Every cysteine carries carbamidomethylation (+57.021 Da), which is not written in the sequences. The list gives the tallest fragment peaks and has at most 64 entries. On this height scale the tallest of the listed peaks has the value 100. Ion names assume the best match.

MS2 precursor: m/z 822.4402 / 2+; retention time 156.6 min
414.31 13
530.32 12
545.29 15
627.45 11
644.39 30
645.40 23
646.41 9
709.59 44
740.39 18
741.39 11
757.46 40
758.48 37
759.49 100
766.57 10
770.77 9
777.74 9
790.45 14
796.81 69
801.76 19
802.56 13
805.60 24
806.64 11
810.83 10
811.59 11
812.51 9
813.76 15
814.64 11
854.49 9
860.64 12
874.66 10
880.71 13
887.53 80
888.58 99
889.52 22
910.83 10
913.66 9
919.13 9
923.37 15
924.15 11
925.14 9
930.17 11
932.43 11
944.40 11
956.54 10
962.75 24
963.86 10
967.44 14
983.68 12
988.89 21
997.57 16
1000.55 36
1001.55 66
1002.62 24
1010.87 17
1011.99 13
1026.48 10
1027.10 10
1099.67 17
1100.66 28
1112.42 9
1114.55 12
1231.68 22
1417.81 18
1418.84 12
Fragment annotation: 414.31 -> b3; 530.32 -> y4; 545.29 -> b4; 644.39 -> b5; 740.39 -> b6-NH3; 741.39 -> b6-NH3 iso1; 757.46 -> b6; 790.45 -> y6; 813.76 -> precursor-H2O(2+); 854.49 -> b7; 887.53 -> y7; 1000.55 -> y8; 1001.55 -> b8; 1002.62 -> b8 iso1; 1099.67 -> y9; 1114.55 -> b9
Best candidate: NIWMVLPFIGYYK
ID confidence: very likely, 90%
PTMs: none; Precursor error: +4.7 ppm; Matched intensity: 31%; Cleavages seen: 7 of 12; Observed mass: 1642.866 Da

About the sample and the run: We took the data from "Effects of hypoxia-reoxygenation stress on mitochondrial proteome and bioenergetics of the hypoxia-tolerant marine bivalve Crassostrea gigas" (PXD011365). Sample from Magallana gigas. Digestion enzyme: trypsin. These are CID spectra. Expect fragment mass errors of up to 0.5 m/z.